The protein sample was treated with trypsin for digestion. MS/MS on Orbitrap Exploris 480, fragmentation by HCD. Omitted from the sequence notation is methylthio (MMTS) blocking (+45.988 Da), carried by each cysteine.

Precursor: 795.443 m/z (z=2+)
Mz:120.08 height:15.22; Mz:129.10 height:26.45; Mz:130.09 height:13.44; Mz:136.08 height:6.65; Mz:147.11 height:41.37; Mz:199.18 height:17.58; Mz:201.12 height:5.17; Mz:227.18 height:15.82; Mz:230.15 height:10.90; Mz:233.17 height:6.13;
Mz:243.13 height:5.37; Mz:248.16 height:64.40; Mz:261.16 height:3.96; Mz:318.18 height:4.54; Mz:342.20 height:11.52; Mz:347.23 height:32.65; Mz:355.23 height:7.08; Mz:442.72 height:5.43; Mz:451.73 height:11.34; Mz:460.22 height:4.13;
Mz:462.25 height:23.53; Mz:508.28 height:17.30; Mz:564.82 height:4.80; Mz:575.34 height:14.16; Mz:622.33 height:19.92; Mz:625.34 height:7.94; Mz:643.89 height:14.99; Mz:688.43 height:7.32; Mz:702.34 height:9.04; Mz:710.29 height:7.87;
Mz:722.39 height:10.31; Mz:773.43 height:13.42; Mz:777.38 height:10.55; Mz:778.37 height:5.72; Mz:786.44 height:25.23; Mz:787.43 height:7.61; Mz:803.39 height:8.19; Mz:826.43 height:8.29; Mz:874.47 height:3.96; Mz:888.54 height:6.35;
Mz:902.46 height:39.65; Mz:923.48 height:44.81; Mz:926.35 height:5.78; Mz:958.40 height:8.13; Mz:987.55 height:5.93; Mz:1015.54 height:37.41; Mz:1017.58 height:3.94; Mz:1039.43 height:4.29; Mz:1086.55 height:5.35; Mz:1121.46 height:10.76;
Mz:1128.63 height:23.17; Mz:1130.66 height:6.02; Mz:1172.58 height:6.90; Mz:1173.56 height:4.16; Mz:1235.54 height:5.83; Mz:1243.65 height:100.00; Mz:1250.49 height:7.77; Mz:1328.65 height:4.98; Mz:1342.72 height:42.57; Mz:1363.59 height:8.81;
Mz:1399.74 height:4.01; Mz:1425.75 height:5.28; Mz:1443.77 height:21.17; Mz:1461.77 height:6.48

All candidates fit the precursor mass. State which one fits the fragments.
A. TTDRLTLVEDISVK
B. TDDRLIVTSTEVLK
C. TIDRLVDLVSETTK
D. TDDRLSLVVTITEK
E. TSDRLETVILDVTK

TSDRLETVILDVTK, choice E. Count the b and y ions that match: 3 for A, 3 for B, 5 for C, 3 for D and 23 for E.

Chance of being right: 99%
Assigned peaks:
129.10	y1-H2O
130.09	y1-NH3
147.11	y1
199.18	int. IL-CO
201.12	int. TV
227.18	int. IL
230.15	y2-H2O
243.13	int. LE
248.16	y2
342.20	int. ILD
347.23	y3
442.72	b8-H2O++
451.73	b8++
460.22	b4
462.25	y4
508.28	b9++
564.82	b10++
575.34	y5
622.33	b11++
643.89	y11++
688.43	y6
702.34	b6
722.39	b13++
786.44	parent-H2O++
803.39	b7
888.54	y8
902.46	b8
987.55	a9
1015.54	b9
1017.58	y9
1128.63	b10
1243.65	b11
1342.72	b12
1425.75	b13-H2O
1443.77	b13